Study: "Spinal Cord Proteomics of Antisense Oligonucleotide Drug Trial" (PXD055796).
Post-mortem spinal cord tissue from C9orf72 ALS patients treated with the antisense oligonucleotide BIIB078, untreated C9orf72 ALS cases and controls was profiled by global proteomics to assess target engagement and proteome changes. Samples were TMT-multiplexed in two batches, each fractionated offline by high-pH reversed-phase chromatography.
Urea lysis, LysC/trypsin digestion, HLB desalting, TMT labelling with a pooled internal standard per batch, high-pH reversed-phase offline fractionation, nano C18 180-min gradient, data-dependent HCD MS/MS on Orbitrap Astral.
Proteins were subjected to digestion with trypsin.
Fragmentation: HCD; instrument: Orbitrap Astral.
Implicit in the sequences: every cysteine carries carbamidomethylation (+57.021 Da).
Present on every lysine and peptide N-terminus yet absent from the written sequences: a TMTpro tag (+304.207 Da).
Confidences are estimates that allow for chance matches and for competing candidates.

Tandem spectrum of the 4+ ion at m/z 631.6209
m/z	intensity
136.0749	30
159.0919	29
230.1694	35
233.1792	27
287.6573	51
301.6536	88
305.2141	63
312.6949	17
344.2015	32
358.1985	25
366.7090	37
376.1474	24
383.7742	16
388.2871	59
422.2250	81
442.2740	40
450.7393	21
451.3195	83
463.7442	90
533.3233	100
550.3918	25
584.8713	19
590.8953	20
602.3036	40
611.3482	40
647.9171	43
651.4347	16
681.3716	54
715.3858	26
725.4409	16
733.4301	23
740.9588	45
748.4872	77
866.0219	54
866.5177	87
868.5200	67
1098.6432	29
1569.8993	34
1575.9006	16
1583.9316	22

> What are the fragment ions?
159.0919: immonium W
301.6536: b(2)^2
305.2141: intact tag
358.1985: b(3)^2
422.2250: b(4)^2
442.2740: b(1)
451.3195: y(1)
463.7442: b(5)-H2O^2
550.3918: y(2)
590.8953: y(5)^2
602.3036: b(2)
647.9171: y(6)^2
651.4347: y(3)
715.3858: b(3)
733.4301: int(WNK)
740.9588: y(7)^2
748.4872: y(4)

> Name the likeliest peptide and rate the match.
HCLQTVWNKPTVK, firm

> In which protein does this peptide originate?
Prosaposin (PSAP, P07602), residues 47 to 59.

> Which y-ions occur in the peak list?
y1, y2, y3, y4, y5, y6 and y7.